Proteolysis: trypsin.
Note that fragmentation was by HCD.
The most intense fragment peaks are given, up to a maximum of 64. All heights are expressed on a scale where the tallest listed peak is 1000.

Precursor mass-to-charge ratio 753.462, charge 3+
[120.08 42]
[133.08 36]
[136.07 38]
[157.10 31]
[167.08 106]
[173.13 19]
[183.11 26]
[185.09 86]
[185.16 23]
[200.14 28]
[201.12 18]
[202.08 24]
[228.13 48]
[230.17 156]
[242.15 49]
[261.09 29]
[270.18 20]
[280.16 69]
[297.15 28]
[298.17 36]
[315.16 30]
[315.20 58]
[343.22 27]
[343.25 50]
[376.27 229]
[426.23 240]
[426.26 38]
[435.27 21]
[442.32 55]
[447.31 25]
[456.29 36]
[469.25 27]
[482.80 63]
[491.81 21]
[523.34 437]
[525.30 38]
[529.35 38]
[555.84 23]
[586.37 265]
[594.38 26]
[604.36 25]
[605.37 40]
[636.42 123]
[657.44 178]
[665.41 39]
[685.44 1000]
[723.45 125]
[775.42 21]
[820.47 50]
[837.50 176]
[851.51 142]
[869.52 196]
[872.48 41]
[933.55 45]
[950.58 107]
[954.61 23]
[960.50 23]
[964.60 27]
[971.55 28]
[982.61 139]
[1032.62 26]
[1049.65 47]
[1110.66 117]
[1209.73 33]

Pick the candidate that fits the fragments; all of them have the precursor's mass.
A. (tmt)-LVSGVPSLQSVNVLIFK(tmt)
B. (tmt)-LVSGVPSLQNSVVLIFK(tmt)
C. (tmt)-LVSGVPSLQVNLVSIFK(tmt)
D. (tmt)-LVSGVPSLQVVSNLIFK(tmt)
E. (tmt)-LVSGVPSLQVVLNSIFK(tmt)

E, peptide (tmt)-LVSGVPSLQVVLNSIFK(tmt). Matched b and y ions by option: 11 for A, 11 for B, 14 for C, 14 for D and 16 for E.

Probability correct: 0.99
Peak assignments: imm(F) at 120.08 | int. GV at 157.10 | int. PS-H2O at 167.08 | int. SL-CO at 173.13 | int. SL-H2O at 183.11 | int. PS at 185.09 | int. QV-CO at 200.14 | int. SL at 201.12 | int. NS at 202.08 | int. QV at 228.13 | whole tag at 230.17 | int. LQ at 242.15 | int. PSL-H2O at 280.16 | int. LNS-H2O at 297.15 | int. PSL at 298.17 | int. LNS at 315.16 | b1 at 343.25 | y1 at 376.27 | int. PSLQ at 426.23 | b2 at 442.32 | y2 at 523.34 | int. PSLQV at 525.30 | b3 at 529.35 | b4 at 586.37 | y3 at 636.42 | a5 at 657.44 | b5 at 685.44 | y4 at 723.45 | y5-NH3 at 820.47 | y5 at 837.50 | b7-H2O at 851.51 | b7 at 869.52 | y6-NH3 at 933.55 | y6 at 950.58 | a8 at 954.61 | b8-H2O at 964.60 | b8 at 982.61 | y7-NH3 at 1032.62 | y7 at 1049.65 | b9 at 1110.66 | b10 at 1209.73